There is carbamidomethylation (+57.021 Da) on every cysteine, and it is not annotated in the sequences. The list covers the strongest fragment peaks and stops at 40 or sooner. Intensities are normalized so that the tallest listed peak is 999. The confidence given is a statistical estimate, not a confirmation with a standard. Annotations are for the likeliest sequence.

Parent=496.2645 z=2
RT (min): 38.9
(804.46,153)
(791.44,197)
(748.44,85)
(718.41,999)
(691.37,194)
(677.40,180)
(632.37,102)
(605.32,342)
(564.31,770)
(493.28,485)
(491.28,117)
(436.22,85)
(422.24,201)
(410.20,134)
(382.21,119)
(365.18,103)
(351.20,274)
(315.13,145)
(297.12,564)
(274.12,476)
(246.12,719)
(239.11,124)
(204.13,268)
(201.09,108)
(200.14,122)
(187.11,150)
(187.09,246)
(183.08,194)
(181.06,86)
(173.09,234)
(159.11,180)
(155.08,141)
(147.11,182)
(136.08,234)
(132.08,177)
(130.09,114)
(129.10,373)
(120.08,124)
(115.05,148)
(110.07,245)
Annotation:
147.11	y1
491.28	y5
605.32	y6
718.41	y7
274.12	b2
129.10	y1-H2O
130.09	y1-NH3
246.12	a2
First choice: SWLNSGSLK
Conf.: 95%
Modifications: none
Calculated mass: 990.5134 Da
Error: +1.0 ppm
Cleavages seen: 4 of 8
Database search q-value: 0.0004
Protein match: Glycosyltransferase 8 domain-containing protein 1 (Glt8d1, Q6NSU3)
Protein positions: 111-119
Organism: Mus musculus
Measured neutral mass: 990.514 Da
Order not shown by the fragments: S1-W2, S5-L8
Apparently also in the isolation window: EANLAAAFGK (2+, m/z 496.26): b2 201.09, y2 204.13, b3 315.13, y3 351.20, y4 422.24, y5 493.28, y6 564.31, y7 677.40, y8 791.44

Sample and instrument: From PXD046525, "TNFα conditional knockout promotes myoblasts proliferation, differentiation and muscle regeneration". Source organism: Mus musculus. Sample details: material: primary myoblasts; genotype: floxed control (Tnf flox); time: 2 days differentiation; extract: cytoplasmic protein fraction. Protein cleavage by trypsin. Acquisition: HCD on Orbitrap Exploris 480.